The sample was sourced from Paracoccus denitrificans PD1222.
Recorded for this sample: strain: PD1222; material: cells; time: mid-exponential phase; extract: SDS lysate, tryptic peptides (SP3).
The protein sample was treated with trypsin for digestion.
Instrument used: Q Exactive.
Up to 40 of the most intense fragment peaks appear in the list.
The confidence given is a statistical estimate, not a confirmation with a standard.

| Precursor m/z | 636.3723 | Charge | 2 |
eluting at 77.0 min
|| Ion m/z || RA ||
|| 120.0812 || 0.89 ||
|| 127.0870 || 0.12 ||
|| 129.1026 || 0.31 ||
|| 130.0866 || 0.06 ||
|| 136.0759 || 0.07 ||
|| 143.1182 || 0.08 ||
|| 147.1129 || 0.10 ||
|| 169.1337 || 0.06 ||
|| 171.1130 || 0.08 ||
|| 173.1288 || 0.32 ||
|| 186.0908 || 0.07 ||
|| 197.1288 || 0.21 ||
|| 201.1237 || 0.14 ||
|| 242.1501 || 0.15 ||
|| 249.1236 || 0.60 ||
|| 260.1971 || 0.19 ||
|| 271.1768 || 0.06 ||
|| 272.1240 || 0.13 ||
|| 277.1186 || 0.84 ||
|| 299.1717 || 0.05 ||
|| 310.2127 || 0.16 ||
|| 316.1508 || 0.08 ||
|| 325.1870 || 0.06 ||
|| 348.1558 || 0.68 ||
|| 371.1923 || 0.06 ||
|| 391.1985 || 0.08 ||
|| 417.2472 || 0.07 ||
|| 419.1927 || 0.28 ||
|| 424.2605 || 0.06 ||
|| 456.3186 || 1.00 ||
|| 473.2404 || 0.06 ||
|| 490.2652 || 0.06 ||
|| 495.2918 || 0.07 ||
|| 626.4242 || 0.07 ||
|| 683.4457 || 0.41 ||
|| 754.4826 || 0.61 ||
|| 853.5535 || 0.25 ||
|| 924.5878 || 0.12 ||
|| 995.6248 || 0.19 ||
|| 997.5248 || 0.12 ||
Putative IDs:
1. FEAAVAGGIPVIK: secure, 99%
Modified residues: none | Calculated monoisotopic mass: 1270.7285 Da | Precursor mass error: +1.2 ppm | Share of listed intensity explained: 86% | Backbone bonds with an ion: 9 of 12 | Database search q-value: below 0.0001 | Protein match: Homoserine dehydrogenase (Pden_3678, A1B8A1) | Protein positions: 138-150 | Species: Paracoccus denitrificans
Peak assignments:
- 120.08: Imm-F
- 129.10: y1-H2O+
- 130.09: y1-NH3+
- 143.12: internal AV-CO
- 147.11: y1+
- 169.13: internal PV-CO
- 171.11: internal AV
- 197.13: internal PV
- 242.15: internal AAV
- 249.12: a2+
- 260.20: y2+
- 272.12: internal EAA
- 277.12: b2+
- 299.17: internal AVAG
- 310.21: internal IPV
- 325.19: internal GGIP
- 348.16: b3+
- 371.19: internal EAAV
- 391.20: a4+
- 419.19: b4+
- 456.32: y4+
- 626.42: y6+
- 683.45: y7+
- 754.48: y8+
- 853.55: y9+
- 924.59: y10+
- 995.62: y11+